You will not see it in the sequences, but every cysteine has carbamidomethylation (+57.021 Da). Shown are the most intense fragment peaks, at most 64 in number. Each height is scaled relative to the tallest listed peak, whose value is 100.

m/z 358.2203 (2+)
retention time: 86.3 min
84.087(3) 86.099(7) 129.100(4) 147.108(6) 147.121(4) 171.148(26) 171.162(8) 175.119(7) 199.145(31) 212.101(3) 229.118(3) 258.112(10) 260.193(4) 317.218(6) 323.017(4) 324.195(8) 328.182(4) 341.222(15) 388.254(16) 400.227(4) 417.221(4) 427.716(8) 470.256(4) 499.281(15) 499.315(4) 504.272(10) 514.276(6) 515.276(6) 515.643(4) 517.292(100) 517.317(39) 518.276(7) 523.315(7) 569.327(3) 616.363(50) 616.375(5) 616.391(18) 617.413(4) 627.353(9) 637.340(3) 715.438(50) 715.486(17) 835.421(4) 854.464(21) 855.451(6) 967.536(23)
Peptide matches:
- VVEAGIK (prob. 0.99)
Formula: C32H58N8O10 | Monoisotopic mass: 714.4276 Da | Matched intensity: 45% | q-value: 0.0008 | From protein: Bifunctional DNA-directed RNA polymerase subunit beta-beta' (rpoBC, O25806) | Organism: Helicobacter pylori | Observed mass: 714.426 Da | Stretches of unproven order: none
Peak identities: 86.099 imm L/I; 129.100 y1-H2O; 171.148 a2; 199.145 b2; 229.118 int VE; 260.193 y2; 317.218 y3; 328.182 b3; 388.254 y4; 499.281 y5-H2O; 517.292 y5; 569.327 b6; 616.363 y6

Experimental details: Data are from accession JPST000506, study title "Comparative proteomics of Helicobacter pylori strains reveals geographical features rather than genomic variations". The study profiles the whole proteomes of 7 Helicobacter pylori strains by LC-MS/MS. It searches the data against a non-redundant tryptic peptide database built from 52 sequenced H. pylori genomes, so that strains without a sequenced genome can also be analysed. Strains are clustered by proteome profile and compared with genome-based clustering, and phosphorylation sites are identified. Experimental condition: organism: Helicobacter pylori. The proteins were cleaved with trypsin.